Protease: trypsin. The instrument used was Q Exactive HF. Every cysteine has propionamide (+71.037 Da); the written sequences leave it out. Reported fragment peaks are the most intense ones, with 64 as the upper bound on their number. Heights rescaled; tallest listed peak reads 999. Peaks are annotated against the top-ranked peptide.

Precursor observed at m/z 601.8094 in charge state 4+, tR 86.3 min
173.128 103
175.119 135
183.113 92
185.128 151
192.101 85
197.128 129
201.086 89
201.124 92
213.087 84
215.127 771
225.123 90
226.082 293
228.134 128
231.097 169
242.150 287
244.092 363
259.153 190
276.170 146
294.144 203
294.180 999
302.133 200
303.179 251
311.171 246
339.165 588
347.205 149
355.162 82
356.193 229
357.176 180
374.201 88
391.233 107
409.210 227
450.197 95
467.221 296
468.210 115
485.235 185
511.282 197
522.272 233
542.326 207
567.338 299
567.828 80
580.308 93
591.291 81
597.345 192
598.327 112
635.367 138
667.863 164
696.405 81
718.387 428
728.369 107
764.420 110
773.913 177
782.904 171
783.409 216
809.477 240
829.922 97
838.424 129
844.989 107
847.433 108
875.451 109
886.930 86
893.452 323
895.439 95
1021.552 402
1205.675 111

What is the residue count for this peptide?
The peptide is 20 residues long.

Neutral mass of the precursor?
2403.208 Da, found by subtracting 1.00728 from the m/z and multiplying the difference by 4.

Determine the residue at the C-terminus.
That is lysine (K).

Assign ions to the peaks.
294.18 (y2 +FK) | 409.21 (y3 +D) | 635.37 (y5 +LL) | 764.42 (y6 +E) | 893.45 (y7 +E) | 1021.55 (y8 +K) | 511.28 (y8²⁺) | 567.83 (y9²⁺ +I) | 1205.68 (y10 +A) | 667.86 (y11²⁺ +E) | 718.39 (y12²⁺ +T) | 782.90 (y13²⁺ +E) | 522.27 (y13³⁺) | 244.09 (b2 +EN) | 357.18 (b3 +L) | 485.24 (b4 +Q) | 598.33 (b5 +L) | 276.17 (y2-H2O) | 374.20 (y6-NH3²⁺) | 875.45 (y7-H2O) | 773.91 (y13-H2O²⁺) | 838.42 (y14-NH3²⁺) | 895.44 (y15-NH3²⁺) | 226.08 (b2-H2O) | 339.17 (b3-H2O) | 467.22 (b4-H2O) | 468.21 (b4-NH3) | 580.31 (b5-H2O) | 185.13 (int AI) | 201.09 (int EA) | 213.09 (int ET-H2O) | 228.13 (int NL) | 231.10 (int ET) | 242.15 (int LQ) | 302.13 (int TEA) | 356.19 (int NLQ) | 783.41 (y13²⁺ isotope)

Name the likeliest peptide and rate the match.
- ENLQLNQETEAIKEELLDFK (confident, 99%)